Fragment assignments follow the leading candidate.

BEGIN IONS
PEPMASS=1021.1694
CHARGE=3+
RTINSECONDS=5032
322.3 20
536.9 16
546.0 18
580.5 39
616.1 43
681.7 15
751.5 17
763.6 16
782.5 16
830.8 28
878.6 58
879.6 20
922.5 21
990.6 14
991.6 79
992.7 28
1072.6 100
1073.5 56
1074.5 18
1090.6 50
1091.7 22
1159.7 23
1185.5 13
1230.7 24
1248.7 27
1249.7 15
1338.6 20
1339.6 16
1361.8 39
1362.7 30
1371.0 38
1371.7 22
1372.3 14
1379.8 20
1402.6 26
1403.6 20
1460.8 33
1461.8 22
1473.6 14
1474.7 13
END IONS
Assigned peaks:
- y2, 322.3
- y9, 1072.6
- y9++, 536.9
- y10, 1185.5
- y12, 1402.6
- y13, 1473.6
- b4, 763.6
- b5, 878.6
- b6, 991.6
- b7, 1090.6
- b7++, 546.0
- b9, 1248.7
- b10, 1361.8
- b10++, 681.7
- b11, 1460.8
- b13++, 830.8
- b23++, 1371.0
- b8-H2O, 1159.7
- b9-H2O, 1230.7
- b5 M+1, 879.6
- b6 M+1, 992.7
- y9 M+1, 1073.5
- b7 M+1, 1091.7
- b9 M+1, 1249.7
- b10 M+1, 1362.7
- y12 M+1, 1403.6
- b11 M+1, 1461.8
- y13 M+1, 1474.7
Sequence: (+304.21)-TIEDDLVSALVQAGC(+57.02)IPENHGTDM(+15.99)R (0.99)
Elemental formula: C120[13C]7H209N36[15N]O46S2 | Theoretical neutral mass: 3060.4799 Da | Precursor mass error: +2.1 ppm | Explained intensity: 77% | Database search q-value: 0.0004 | Measured neutral mass: 3060.486 Da

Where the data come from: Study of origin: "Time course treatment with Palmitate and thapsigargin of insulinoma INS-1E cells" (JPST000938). Origin (species): Rattus rattus. The sample: material: INS-1E insulinoma cells; strain: INS-1E. The protein sample was treated with trypsin for digestion. Data were collected with CID fragmentation on LTQ Orbitrap Velos. Fragment masses are of low resolution, good to about 0.5 m/z.